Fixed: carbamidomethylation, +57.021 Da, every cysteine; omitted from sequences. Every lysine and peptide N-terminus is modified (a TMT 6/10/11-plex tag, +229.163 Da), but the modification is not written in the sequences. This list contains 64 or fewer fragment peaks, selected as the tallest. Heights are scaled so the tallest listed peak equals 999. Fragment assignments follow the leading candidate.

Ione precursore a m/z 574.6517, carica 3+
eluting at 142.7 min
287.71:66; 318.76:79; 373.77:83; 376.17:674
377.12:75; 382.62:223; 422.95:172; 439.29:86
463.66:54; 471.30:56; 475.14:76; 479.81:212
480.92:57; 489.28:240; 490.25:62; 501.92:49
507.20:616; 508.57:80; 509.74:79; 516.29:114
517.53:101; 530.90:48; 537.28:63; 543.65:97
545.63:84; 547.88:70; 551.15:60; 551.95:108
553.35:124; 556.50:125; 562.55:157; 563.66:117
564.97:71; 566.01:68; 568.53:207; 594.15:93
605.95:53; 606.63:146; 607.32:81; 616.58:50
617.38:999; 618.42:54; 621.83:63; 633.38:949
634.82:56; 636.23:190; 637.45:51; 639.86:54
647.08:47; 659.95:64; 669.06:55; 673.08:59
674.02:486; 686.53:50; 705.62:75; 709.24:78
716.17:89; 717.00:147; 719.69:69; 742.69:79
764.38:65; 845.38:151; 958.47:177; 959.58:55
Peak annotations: [(376.17, "y_1"), (489.28, "y_2"), (636.23, "y_3"), (764.38, "y_4"), (382.62, "y_4 2+"), (439.29, "y_5 2+"), (716.17, "b_4"), (845.38, "b_5"), (958.47, "b_6"), (479.81, "b_6 2+"), (543.65, "b_7 2+"), (617.38, "b_8 2+"), (674.02, "b_9 2+"), (377.12, "y_1 isotope"), (490.25, "y_2 isotope"), (959.58, "b_6 isotope")]
First choice: DLEEEIQM[+15.9949]LK (firm, 99%)
Mods: oxidation on M8; Theoretical neutral mass: 1720.9323 Da; Intensity explained: 42%; Bond coverage: 6 of 9; Order not fixed by the main ion series: D1-E4

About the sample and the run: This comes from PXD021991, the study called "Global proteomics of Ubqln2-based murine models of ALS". The study's record names Homo sapiens and Mus musculus. Sample conditions: material: hippocampus; tmt channels: Ubqln2 knockout and wild type littermates mixed; method: TMT10-plex SPS-MS3, Orbitrap Fusion; fraction: 11. Proteolysis: trypsin. The fragmentation method was CID. Fragments were measured at unit resolution, so match them within 0.5 m/z.